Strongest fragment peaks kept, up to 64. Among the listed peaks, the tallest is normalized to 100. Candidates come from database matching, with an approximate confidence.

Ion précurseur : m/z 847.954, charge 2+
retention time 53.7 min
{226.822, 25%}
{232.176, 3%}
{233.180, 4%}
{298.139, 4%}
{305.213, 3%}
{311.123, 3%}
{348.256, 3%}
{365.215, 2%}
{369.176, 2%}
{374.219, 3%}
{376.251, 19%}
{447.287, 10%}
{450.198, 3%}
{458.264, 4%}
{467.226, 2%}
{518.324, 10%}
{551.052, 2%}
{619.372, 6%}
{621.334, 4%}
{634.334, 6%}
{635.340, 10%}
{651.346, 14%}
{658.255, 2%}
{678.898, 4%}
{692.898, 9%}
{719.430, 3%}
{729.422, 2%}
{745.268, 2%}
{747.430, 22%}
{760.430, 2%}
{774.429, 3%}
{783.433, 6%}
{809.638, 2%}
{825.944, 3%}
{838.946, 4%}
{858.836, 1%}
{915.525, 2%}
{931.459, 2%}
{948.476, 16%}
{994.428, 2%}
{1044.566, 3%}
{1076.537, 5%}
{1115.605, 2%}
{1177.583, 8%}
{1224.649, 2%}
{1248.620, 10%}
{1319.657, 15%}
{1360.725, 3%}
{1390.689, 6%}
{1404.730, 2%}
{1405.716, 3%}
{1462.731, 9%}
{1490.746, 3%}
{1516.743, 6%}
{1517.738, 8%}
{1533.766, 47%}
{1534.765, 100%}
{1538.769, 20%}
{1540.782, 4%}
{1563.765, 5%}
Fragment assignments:
y2: 311.123
y3: 467.226
y5: 651.346
y8: 948.476
y9: 1076.537
y10: 1177.583
y11: 1248.620
y12: 1319.657
b1: 376.251
b2: 447.287
b3: 518.324
b4: 619.372
b5: 747.430
b7: 915.525
b8: 1044.566
b9: 1115.605
b11^2: 692.898
b12^2: 774.429
y3-17: 450.198
y8-17: 931.459
b5-18: 729.422
a1: 348.256
precursor-18^2: 838.946
int(PAE): 298.139
int(PAEA): 369.176
tag ion: 305.213
Call: (tmtpro)-AAATQPAEALRYE
Confidence in the match: 99%
Alternative assignments: none
Modifications: a TMTpro tag on the N-terminus
Molecular formula: C68[13C]7H120N18[15N]2O24
Explained intensity: 37%
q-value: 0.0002
Neutral mass: 1693.893 Da

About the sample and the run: The digesting enzyme was trypsin. Measurements were performed with Orbitrap Fusion Lumos as the instrument.